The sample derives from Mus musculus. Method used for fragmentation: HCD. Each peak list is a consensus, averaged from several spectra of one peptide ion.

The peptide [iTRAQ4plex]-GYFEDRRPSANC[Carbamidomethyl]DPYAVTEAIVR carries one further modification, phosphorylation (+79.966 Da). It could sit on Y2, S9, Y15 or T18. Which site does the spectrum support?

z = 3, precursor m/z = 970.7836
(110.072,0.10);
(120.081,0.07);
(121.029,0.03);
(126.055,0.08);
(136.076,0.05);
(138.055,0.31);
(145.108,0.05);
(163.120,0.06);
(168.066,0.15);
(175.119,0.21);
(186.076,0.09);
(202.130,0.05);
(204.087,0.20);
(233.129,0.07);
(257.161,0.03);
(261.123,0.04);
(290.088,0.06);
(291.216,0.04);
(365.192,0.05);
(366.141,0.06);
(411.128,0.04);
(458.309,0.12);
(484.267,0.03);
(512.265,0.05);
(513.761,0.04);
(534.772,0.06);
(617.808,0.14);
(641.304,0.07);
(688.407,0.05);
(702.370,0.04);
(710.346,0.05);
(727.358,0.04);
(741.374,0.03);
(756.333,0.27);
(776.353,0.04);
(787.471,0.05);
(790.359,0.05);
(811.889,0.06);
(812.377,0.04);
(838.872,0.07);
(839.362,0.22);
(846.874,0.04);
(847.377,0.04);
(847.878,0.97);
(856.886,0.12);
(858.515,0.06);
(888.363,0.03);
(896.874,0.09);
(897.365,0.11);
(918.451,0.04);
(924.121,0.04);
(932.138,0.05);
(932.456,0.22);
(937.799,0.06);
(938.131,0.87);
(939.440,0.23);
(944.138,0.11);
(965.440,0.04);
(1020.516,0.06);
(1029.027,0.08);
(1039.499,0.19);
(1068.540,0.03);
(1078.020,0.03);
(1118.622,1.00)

The site that agrees with b12++ at 839.362 and y10+ at 1118.622 is S9 and not Y15. When tested against b7++ at 534.772, b4+ at 641.304 and b5+ at 756.333, the placement at S9 holds and the placement at Y2 does not. b12++ at 839.362, y8+ at 858.515 and y10+ at 1118.622: consistent with S9, not with T18. S9 is the modified position, so the peptide reads [iTRAQ4plex]-GYFEDRRPS[Phospho]ANC[Carbamidomethyl]DPYAVTEAIVR.

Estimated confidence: high
Fragment assignments: 175.12: y1+, 458.31: y4+, 688.41: y6+, 787.47: y7+, 858.52: y8+, 1118.62: y10+, 1078.02: y18++, 202.13: b1+, 365.19: b2+, 512.27: b3+, 641.30: b4+, 756.33: b5+, 1068.54: b7+, 534.77: b7++, 839.36: b12++, 896.87: b13++, 257.16: y2-NH3+, 1029.03: y18-H3PO4++, 617.81: b9-H3PO4++, 710.35: b11-H3PO4++, 790.36: b12-H3PO4++, 847.88: b13-H3PO4++, 888.36: b13-NH3++, 484.27: a3+, 938.13: prec-H3PO4+++, 233.13: int PY-CO, 261.12: int PY, 120.08: imm. F, 136.08: imm. Y, 145.11: tag ion, 897.37: b13++ iso1